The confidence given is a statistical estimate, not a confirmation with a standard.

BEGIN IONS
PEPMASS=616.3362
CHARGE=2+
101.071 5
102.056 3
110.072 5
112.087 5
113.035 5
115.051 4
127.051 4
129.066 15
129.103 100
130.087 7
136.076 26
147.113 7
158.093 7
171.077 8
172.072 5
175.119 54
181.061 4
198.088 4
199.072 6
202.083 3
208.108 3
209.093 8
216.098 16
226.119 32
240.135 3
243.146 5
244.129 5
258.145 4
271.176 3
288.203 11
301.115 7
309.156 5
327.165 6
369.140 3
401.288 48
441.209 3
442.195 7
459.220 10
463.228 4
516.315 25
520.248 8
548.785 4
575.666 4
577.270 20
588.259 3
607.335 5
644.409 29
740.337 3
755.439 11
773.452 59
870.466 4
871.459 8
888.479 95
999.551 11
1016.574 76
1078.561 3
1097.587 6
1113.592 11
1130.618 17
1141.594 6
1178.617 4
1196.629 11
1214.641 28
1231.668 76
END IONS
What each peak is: 102.056 E immonium, 112.087 R-NH3 immonium, 158.093 y1-NH3, 175.119 y1, 198.088 b2-H2O, 199.072 b2-NH3, 216.098 b2, 240.135 int(EK-H2O), 243.146 int(NK), 244.129 int(KD), 258.145 int(EK), 271.176 y2-NH3, 288.203 y2, 327.165 b3-NH3, 401.288 y3, 441.209 b4-H2O, 442.195 b4-NH3, 459.220 b4, 516.315 y4, 588.259 b5, 607.335 precursor-H2O 2+, 644.409 y5, 755.439 y6-H2O, 773.452 y6, 870.466 y7-H2O, 871.459 y7-NH3, 888.479 y7, 999.551 y8-NH3, 1016.574 y8, 1113.592 y9-NH3, 1130.618 y9, 1231.668 precursor
Candidate: TNKDEKDILR 0.99
Calculated monoisotopic mass: 1230.6568 Da
Precursor mass error: +0.8 ppm
Organism: Homo sapiens
Measured neutral mass: 1230.658 Da

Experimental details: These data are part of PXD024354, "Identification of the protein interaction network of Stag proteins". The sample was sourced from Homo sapiens. Experimental condition: strain: HCT116 RAD21-mAID-mClover OsTIR1; material: chromatin-bound protein immunoprecipitate. The protease here was trypsin. Measurements were performed with Q Exactive as the instrument. Charge deconvolution was applied to those fragments whose charge was readable.